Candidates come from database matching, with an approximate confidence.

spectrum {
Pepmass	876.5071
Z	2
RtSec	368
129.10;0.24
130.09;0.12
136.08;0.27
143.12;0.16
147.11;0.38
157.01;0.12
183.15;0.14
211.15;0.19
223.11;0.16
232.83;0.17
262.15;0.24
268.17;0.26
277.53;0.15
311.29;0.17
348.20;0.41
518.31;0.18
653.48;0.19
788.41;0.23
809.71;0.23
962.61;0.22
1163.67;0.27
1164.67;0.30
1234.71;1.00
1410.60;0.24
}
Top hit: GLPLHATDIFKGELLK, fairly high, 90%
Modified residues: none
Formula: C82H134N20O22
Calculated monoisotopic mass: 1750.9982 Da
Matched intensity: 50%
Cleavages seen: 4 of 15
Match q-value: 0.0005
Measured neutral mass: 1751.000 Da
Residues whose order the peaks leave open: G1-P3, L4-H5, T7-L15
Peak identities:
mz,ion
147.11,y1+
1163.67,y10+
1234.71,y11+
268.17,b3+
518.31,b5+
129.10,y1-H2O+
130.09,y1-NH3+
143.12,a2+
348.20,internal PLH

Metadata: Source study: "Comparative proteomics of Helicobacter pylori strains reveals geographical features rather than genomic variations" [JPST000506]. Conditions of this sample: organism: Helicobacter pylori. Cleavage enzyme: trypsin.